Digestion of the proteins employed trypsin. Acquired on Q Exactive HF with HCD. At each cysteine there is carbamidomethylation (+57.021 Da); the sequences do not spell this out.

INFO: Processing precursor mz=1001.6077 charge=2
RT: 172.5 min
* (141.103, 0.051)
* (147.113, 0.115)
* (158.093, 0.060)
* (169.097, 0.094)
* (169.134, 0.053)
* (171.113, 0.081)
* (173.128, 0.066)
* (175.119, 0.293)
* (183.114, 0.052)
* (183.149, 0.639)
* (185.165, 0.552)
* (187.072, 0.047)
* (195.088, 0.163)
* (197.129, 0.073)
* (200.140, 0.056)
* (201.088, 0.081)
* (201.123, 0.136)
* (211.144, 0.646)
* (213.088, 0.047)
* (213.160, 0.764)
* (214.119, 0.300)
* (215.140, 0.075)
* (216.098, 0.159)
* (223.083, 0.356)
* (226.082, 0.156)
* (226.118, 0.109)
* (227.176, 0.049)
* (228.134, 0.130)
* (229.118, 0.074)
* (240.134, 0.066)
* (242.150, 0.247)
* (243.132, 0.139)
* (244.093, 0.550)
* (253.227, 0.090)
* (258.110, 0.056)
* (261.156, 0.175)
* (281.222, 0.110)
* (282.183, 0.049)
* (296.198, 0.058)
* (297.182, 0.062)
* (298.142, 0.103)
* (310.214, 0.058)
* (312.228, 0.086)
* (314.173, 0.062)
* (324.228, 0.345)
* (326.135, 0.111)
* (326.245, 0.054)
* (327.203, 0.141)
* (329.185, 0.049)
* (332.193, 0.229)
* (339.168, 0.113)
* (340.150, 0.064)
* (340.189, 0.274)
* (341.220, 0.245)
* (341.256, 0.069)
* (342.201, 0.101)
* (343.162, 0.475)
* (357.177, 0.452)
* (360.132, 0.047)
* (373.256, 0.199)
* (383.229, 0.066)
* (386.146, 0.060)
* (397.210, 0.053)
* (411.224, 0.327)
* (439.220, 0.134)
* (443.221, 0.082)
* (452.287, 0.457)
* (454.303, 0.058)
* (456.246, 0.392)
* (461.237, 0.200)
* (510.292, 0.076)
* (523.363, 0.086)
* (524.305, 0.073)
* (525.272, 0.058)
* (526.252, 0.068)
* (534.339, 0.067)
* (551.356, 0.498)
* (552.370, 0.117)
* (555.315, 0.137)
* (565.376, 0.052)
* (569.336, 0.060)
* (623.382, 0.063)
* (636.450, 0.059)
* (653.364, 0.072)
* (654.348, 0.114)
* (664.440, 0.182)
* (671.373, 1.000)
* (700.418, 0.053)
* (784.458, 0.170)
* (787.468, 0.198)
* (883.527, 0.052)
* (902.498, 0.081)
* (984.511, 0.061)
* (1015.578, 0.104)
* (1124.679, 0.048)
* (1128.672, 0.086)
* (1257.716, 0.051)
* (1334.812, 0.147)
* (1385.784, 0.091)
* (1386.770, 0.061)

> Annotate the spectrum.
y1 +K: 147.113
y2 +N: 261.156
y3 +A: 332.193
y4 +E: 461.237
y6 +PI: 671.373
y7 +I: 784.458
y8 +V: 883.527
y10 +LQ: 1124.679
y12 +PI: 1334.812
b2 +VL: 213.160
b3 +V: 312.228
b5 +NE: 555.315
y4-H2O: 443.221
y6-H2O: 653.364
y6-NH3: 654.348
a2: 185.165
internal-VIP: 310.214
internal-IEA: 314.173
internal-LPI: 324.228
internal-LVN: 327.203
internal-NEL-H2O: 339.168
internal-ELP: 340.189
internal-LQV: 341.220
internal-VNE: 343.162
internal-NEL: 357.177
internal-PIEA: 411.224
internal-PILQ: 452.287
internal-ILQV: 454.303
internal-LVNE: 456.246
internal-PILQV: 551.356
internal-PILQVI: 664.440

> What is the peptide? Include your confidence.
VLVNELPILQVIPIEANK, probability 99%

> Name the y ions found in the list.
y1, y2, y3, y4, y6, y7, y8, y10 and y12.

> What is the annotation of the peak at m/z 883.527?
It is y8 at m/z 883.527: the last 8 residues (VIPIEANK), charge 1+.